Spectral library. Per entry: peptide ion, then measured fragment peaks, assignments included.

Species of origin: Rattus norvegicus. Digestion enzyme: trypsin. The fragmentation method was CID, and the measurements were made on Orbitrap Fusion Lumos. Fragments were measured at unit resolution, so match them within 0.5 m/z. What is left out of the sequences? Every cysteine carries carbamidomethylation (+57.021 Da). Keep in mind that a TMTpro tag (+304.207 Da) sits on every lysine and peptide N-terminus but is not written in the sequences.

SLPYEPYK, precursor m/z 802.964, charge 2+
374.21 (7), 392.27 (20) b1, 451.29 (16) y1, 477.31 (5) a2, 487.28 (7) b2-H2O, 490.24 (21), 491.24 (8), 505.34 (31) b2
565.68 (9), 566.32 (6), 589.37 (8), 590.45 (5), 621.51 (7), 646.23 (4), 676.29 (6), 703.67 (5)
704.46 (6), 711.41 (61) y3, 712.30 (11) y3+i, 731.10 (5), 743.43 (100), 744.41 (47), 745.48 (10), 747.37 (5) b4-H2O
748.73 (5), 753.11 (7), 761.59 (29), 765.38 (11) b4, 776.41 (10), 782.00 (30), 785.31 (10), 788.08 (10)
791.30 (8), 794.02 (16) parent-H2O²⁺, 814.47 (16), 815.52 (5), 818.36 (7), 822.59 (6) y4-H2O, 832.59 (51), 833.42 (8)
840.48 (5) y4, 863.96 (5), 894.47 (42) b5, 895.42 (7) b5+i, 917.49 (16), 918.44 (7), 959.21 (9), 960.04 (6)
1031.61 (8), 1100.58 (53) y6, 1101.61 (12) y6+i, 1124.61 (7), 1130.61 (20), 1131.59 (7), 1154.55 (7) b7, 1213.66 (7) y7
1443.78 (9), 1444.74 (11), 1445.77 (6), 1446.90 (6), 1447.89 (5), 1448.75 (11), 1449.83 (11), 1450.80 (9)
Assignment confidence: 95%

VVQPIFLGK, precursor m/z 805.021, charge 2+
376.28 (12) a1, 404.27 (37) b1, 451.29 (63) y1, 452.26 (10) y1+i, 503.41 (31) b2, 508.32 (34) y2, 550.38 (19), 564.39 (14)
603.42 (8) a3 or y3-H2O, 621.44 (22) y3, 631.43 (76) b3, 632.42 (14) b3+i, 651.26 (16), 679.40 (11), 733.45 (10), 743.39 (19)
751.35 (8), 768.53 (40) y4, 769.43 (26), 775.61 (10), 778.64 (8), 784.15 (17), 786.15 (12), 787.30 (51)
789.65 (10), 792.77 (12), 796.23 (29) parent-H2O²⁺, 811.52 (8), 828.37 (10), 841.55 (21) b5, 865.15 (15), 867.69 (12)
868.48 (8), 875.66 (28), 876.42 (8), 893.53 (11), 920.96 (16), 925.64 (19), 932.27 (33), 933.13 (10)
935.90 (17), 936.81 (20), 960.59 (7), 967.03 (9), 968.16 (8), 978.64 (100) y6, 979.66 (21) y6+i, 981.82 (54)
982.53 (16), 988.65 (20) b6, 1089.65 (19) y7-NH3, 1101.70 (24) b7, 1106.69 (18) y7, 1158.69 (8) b8, 1205.77 (42) y8, 1206.77 (9) y8+i
1447.88 (15), 1448.89 (16), 1449.91 (12), 1450.89 (11), 1451.90 (13), 1452.91 (15), 1453.95 (16), 1454.97 (10)
Assignment confidence: 99%

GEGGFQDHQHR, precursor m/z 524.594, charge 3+
175.18 (12) y1, 271.72 (6), 280.41 (3), 289.27 (41) y4²⁺, 294.26 (3), 312.15 (16) y2, 346.79 (4) y5²⁺, 385.18 (3)
401.98 (12), 410.77 (3) y6²⁺, 422.22 (4) y3-H2O, 440.25 (24) y3, 441.17 (4) y3+i, 484.41 (5) y7²⁺, 491.29 (16) b2, 492.45 (6) b2+i
497.41 (4), 498.49 (6), 499.71 (4), 500.57 (4), 503.64 (5), 504.66 (18), 506.41 (7), 507.35 (5)
508.63 (3), 509.68 (5), 512.81 (17) y8²⁺, 513.67 (5), 515.87 (18), 518.76 (100) parent-H2O³⁺, 541.35 (15) y9²⁺, 548.32 (5) b3
552.89 (10), 566.69 (11) b8²⁺, 567.36 (4), 575.41 (10), 577.24 (20) y4, 578.26 (4) y4+i, 605.28 (31) b4, 606.30 (5) b4+i
622.02 (3), 630.87 (29) b9²⁺, 676.50 (3), 677.55 (4), 685.42 (17), 690.61 (8), 692.33 (22) y5, 693.39 (9) y5+i
697.09 (4), 698.00 (5), 699.42 (47) b10²⁺, 700.40 (8), 706.06 (20), 707.03 (15), 708.16 (25), 709.04 (20)
709.95 (3), 724.34 (3), 752.39 (16) b5, 753.33 (4) b5+i, 820.34 (6) y6, 880.45 (4) b6, 995.46 (25) b7, 996.47 (9) b7+i
Assignment confidence: 99%